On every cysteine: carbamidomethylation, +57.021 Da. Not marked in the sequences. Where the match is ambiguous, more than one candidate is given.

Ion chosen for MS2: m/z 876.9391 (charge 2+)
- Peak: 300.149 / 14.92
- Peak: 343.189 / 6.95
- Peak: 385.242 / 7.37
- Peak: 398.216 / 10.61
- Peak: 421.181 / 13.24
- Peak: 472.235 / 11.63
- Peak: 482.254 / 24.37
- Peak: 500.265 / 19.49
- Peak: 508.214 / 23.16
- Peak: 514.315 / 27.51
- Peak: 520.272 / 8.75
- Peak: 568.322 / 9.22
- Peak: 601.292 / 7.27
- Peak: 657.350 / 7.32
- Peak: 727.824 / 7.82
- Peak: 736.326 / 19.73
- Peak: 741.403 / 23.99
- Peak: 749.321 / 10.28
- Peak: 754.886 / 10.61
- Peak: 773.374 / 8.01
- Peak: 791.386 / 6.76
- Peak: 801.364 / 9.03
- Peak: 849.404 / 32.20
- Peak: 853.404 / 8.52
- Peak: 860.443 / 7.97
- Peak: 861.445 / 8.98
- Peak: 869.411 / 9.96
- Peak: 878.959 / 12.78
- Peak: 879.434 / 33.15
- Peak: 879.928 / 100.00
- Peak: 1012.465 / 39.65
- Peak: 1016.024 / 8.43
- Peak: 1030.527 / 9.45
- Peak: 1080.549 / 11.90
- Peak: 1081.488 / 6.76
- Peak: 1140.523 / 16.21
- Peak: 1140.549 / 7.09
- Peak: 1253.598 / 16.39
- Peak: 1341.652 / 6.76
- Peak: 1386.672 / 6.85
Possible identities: {"EGLLSLQYLDLSCNK": "99%"}
Formula: C76H125N19O26S | Explained intensity: 39% | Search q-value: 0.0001 | Order not shown by the fragments: E1-L3, L4-S5, D10-L11, C13-K15
Peak labels:
300.149: b3
421.181: y3
482.254: b5-18
500.265: b5
508.214: y4
736.326: y6
741.403: b7
849.404: y7
1012.465: y8
1140.523: y9
1253.598: y10

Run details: The sample: organism: Macaca fascicularis; material: sperm. Protease for the digest: trypsin. Recorded on timsTOF Pro.